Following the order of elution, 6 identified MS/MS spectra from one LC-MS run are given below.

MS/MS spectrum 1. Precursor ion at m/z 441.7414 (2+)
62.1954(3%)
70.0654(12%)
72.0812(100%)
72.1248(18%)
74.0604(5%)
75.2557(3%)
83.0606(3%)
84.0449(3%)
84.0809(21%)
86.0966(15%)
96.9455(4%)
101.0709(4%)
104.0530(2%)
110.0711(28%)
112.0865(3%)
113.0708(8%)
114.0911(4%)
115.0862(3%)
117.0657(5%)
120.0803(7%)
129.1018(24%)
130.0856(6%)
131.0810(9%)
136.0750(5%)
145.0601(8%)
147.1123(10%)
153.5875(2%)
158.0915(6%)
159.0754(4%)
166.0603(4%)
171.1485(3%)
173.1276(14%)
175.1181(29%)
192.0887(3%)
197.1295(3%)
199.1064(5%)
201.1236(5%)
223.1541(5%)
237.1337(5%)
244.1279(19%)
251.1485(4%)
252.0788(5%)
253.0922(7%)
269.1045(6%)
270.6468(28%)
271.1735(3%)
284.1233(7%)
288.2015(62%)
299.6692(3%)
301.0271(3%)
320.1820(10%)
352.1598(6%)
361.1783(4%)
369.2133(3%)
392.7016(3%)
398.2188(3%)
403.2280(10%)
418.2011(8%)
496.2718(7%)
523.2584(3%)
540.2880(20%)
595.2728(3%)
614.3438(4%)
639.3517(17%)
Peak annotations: 175.1181 y(1), 288.2015 y(2), 403.2280 y(3), 540.2880 y(4), 270.6468 y(4)++, 639.3517 y(5), 320.1820 y(5)++, 145.0601 b(2), 244.1279 b(3), 158.0915 y(1)-NH3, 271.1735 y(2)-NH3, 523.2584 y(4)-NH3, 117.0657 a(2), 237.1337 internal VH, 253.0922 internal HD, 352.1598 internal VHD, 72.0812 immonium V, 86.0966 immonium L/I, 110.0711 immonium H, 112.0865 immonium R-NH3
Candidate peptides:
#1 SGVVHDIR (confident)
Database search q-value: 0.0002 | Order not fixed by the main ion series: S1-G2

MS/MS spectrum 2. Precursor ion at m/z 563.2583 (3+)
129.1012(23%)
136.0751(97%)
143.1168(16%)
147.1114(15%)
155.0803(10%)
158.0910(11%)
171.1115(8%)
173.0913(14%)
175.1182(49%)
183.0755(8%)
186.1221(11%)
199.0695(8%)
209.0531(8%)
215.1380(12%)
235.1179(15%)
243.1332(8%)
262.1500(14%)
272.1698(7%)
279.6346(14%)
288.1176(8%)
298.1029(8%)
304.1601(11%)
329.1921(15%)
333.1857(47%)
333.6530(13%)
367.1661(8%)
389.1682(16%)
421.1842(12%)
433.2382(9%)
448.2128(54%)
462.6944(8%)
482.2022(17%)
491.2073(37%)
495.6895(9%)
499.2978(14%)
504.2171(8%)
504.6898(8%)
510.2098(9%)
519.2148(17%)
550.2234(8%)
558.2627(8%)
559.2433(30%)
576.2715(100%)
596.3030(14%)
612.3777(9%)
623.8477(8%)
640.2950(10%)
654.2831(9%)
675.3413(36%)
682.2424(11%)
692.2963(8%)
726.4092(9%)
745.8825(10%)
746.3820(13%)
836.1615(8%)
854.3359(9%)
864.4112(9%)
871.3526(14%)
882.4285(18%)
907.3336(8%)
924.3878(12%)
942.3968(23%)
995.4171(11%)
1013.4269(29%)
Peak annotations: 175.1182 y(1), 262.1500 y(2), 333.1857 y(3), 448.2128 y(4), 576.2715 y(5), 675.3413 y(6), 746.3820 y(7), 871.3526 b(8), 942.3968 b(9), 1013.4269 b(10), 158.0910 y(1)-NH3, 558.2627 y(5)-H2O, 559.2433 y(5)-NH3, 279.6346 y(5)-H2O++, 924.3878 b(9)-H2O, 462.6944 b(9)-H2O++, 995.4171 b(10)-H2O, 143.1168 internal AV-CO, 171.1115 internal AV, 235.1179 internal PH, 421.1842 internal PHAD, 550.2234 internal PHADE, 136.0751 immonium Y
Candidate peptides:
#1 YGTPHADEAAVQDASR (confident)
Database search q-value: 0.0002 | Order not fixed by the main ion series: Y1-E8

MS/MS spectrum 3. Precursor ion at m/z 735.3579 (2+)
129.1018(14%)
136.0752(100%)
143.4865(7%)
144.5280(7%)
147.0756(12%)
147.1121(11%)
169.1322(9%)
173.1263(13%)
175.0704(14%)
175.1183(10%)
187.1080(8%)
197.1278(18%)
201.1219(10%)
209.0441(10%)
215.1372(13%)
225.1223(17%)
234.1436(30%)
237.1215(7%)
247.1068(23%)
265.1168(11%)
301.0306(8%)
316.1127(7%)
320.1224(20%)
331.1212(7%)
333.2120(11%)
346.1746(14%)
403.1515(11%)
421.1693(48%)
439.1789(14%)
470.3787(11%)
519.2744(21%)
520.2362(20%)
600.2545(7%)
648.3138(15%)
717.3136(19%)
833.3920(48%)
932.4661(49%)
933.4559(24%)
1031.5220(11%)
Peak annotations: 147.1121 y(1), 234.1436 y(2), 333.2120 y(3), 519.2744 y(5), 648.3138 y(6), 833.3920 y(8), 932.4661 y(9), 1031.5220 y(10), 175.0704 b(2), 439.1789 b(4), 129.1018 y(1)-H2O, 320.1224 b(3)-H2O, 421.1693 b(4)-H2O, 520.2362 b(5)-H2O, 147.0756 a(2), 173.1263 internal TV-CO, 187.1080 internal VS, 201.1219 internal TV, 237.1215 internal YT-CO, 247.1068 internal YT-H2O, 265.1168 internal YT, 316.1127 internal EGE, 136.0752 immonium Y
Candidate peptides:
#1 SSYTVVGQEGEVSK (confident)
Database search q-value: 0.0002 | Order not fixed by the main ion series: Y3-T4, G7-Q8, G10-E11

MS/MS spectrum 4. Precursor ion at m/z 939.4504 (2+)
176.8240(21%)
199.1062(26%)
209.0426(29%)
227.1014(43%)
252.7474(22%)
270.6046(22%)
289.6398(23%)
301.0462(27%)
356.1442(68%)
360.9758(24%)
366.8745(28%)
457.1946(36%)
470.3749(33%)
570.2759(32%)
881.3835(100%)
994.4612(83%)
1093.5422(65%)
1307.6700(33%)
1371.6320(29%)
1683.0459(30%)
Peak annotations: 881.3835 y(7), 994.4612 y(8), 1093.5422 y(9), 1307.6700 y(11), 356.1442 internal PEE, 457.1946 internal PEET, 570.2759 internal PEETL
Candidate peptides:
#1 SQPEETLVLPNDEHNR (fairly confident)
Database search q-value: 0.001 | Order not fixed by the main ion series: S1-E5, T6-L7, P10-R16

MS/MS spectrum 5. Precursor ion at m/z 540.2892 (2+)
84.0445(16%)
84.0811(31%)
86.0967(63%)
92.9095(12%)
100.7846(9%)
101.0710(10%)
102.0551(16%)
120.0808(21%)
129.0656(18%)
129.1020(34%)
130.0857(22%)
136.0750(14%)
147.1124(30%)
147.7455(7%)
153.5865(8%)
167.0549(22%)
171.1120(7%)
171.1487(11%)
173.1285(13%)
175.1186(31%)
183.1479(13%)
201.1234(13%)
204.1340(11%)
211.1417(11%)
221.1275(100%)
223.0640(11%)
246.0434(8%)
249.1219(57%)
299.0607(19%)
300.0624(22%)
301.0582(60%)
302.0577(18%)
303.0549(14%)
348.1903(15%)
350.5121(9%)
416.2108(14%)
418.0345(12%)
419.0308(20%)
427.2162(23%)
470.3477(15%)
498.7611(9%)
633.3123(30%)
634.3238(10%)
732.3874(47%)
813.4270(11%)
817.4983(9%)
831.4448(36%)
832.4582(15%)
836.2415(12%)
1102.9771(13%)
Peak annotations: 175.1186 y(1), 633.3123 y(5), 732.3874 y(6), 831.4448 y(7), 249.1219 b(2), 348.1903 b(3), 813.4270 y(7)-H2O, 221.1275 a(2), 84.0445 immonium E-H2O, 86.0967 immonium L/I, 102.0551 immonium E, 120.0808 immonium F
Candidate peptides:
#1 TFVVESIER (confident)
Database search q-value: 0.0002 | Order not fixed by the main ion series: T1-F2, E5-E8

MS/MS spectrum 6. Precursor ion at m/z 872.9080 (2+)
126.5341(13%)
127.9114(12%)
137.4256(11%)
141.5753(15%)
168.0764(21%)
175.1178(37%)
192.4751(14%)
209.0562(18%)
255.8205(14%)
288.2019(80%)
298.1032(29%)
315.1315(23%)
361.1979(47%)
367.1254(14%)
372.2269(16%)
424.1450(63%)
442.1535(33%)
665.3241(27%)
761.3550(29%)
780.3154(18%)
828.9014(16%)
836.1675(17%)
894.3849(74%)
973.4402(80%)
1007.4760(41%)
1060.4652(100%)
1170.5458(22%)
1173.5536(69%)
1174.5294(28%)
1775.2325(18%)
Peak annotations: 175.1178 y(1), 361.1979 y(2), 761.3550 y(6), 973.4402 y(8), 1060.4652 y(9), 1173.5536 y(10), 315.1315 b(3), 168.0764 b(2)-H2O, 298.1032 b(3)-NH3, 442.1535 b(5)-NH3
Candidate peptides:
#1 QGESGLLSPDEAAEWR (fairly confident)
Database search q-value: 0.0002 | Order not fixed by the main ion series: Q1-E3, S4-L6, P9-D10, E11-E14

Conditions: This one is from Nitrospira moscoviensis. The sample: run type: fraction series; strain: M-1; genome: NZ_CP011801.1; material: cells; medium: NOB mineral salts medium with nitrite; setting: membrane bioreactor, steady state; extract: soluble protein fraction, high pH reversed-phase fractionated; fraction: high pH fraction 2. The peptides result from digestion with trypsin. The spectra were recorded on Q Exactive.